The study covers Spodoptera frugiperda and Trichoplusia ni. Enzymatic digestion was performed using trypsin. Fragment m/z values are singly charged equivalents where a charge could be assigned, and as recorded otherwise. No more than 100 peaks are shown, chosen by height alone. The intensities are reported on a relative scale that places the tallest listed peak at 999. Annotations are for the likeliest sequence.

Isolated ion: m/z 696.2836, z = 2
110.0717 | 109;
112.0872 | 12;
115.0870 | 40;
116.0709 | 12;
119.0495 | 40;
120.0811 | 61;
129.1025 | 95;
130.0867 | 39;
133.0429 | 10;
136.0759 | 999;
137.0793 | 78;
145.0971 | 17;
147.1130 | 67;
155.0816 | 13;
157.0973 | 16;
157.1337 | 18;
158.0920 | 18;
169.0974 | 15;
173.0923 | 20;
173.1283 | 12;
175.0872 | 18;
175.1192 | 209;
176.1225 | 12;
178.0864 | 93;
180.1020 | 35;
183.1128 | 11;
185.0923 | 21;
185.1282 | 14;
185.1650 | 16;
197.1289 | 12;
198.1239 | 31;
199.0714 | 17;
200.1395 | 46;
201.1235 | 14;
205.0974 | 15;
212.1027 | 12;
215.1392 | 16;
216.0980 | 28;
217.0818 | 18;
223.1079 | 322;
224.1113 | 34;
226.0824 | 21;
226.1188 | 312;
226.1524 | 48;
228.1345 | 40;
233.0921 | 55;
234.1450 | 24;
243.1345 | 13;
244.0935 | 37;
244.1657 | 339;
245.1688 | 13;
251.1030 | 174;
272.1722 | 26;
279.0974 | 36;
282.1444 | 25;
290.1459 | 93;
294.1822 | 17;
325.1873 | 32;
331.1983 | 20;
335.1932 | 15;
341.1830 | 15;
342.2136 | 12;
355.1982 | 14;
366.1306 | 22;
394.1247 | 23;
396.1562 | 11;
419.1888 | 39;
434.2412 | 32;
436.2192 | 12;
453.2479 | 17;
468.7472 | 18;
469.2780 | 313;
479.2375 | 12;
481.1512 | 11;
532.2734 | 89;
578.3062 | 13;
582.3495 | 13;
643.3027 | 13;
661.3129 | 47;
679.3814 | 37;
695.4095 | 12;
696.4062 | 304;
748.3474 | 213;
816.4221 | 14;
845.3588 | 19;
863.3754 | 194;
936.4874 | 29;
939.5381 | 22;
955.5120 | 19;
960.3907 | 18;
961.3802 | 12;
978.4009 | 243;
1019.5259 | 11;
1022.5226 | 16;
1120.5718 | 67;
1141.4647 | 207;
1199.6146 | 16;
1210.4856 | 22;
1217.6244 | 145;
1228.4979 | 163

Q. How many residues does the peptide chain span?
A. 11 amino acid residues.

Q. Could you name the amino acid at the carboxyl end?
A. Residue: arginine (R).

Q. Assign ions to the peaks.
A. 112.0872: immonium R-NH3, 136.0759: immonium Y, 137.0793: immonium Y+i, 158.0920: y1-NH3, 175.1192: y1, 176.1225: y1+i, 199.0714: int SE-H2O, 215.1392: int EL-CO, 217.0818: int SE, 223.1079: a2, 224.1113: a2+i, 233.0921: b2-H2O, 243.1345: int EL, 251.1030: b2, 279.0974: int YD, 290.1459: y2, 366.1306: int SYD, 394.1247: int YDD, 396.1562: b3-H2O, 419.1888: y3, 532.2734: y4, 643.3027: y5-H2O, 661.3129: y5, 748.3474: y6, 845.3588: y7-H2O, 863.3754: y7, 960.3907: y8-H2O, 961.3802: y8-NH3, 978.4009: y8, 1141.4647: y9, 1210.4856: y10-H2O, 1228.4979: y10

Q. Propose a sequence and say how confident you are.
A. YSYDDSELEDR [secure]

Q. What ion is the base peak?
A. m/z 136.0759, ion immonium Y, the immonium ion of tyrosine.

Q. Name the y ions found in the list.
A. y1, y2, y3, y4, y5, y6, y7, y8, y9 and y10.

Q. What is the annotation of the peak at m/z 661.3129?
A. The signal at m/z 661.3129 is annotated y5: the last 5 residues (ELEDR), charge 1+.